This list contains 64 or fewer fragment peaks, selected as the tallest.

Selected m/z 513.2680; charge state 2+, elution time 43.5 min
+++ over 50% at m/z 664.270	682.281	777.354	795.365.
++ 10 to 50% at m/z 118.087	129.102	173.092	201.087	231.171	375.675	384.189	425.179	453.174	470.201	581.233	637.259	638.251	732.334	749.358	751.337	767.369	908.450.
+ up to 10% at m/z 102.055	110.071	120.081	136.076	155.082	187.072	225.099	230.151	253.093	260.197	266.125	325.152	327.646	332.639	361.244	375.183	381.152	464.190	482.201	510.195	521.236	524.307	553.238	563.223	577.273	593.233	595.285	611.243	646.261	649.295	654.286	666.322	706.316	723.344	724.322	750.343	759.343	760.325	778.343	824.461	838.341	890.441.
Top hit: AEDHQTLLV (firm, 99%)
Elemental formula: C44H72N12O16 | Precursor mass error: +2.5 ppm | Intensity explained: 67% | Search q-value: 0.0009 | Species: Homo sapiens | Measured neutral mass: 1024.521 Da
Peak assignments: 102.06 imm E, 110.07 imm H, 118.09 y1, 173.09 a2, 201.09 b2, 225.10 internal DH-CO, 231.17 y2, 253.09 internal DH, 266.13 internal HQ, 332.64 b6-H2O^2, 381.15 internal DHQ, 425.18 a4, 453.17 b4, 482.20 internal DHQT, 510.20 internal EDHQ, 553.24 a5, 563.22 b5-H2O, 581.23 b5, 654.29 a6, 664.27 b6-H2O, 682.28 b6, 767.37 a7, 777.35 b7-H2O, 778.34 b7-NH3, 795.37 b7, 890.44 b8-H2O, 908.45 b8

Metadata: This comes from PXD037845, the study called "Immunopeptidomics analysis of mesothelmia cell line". In terms of species, the sample is from Homo sapiens. A protease was not used on the sample before the peptides were measured. Spectra were acquired on Orbitrap Fusion.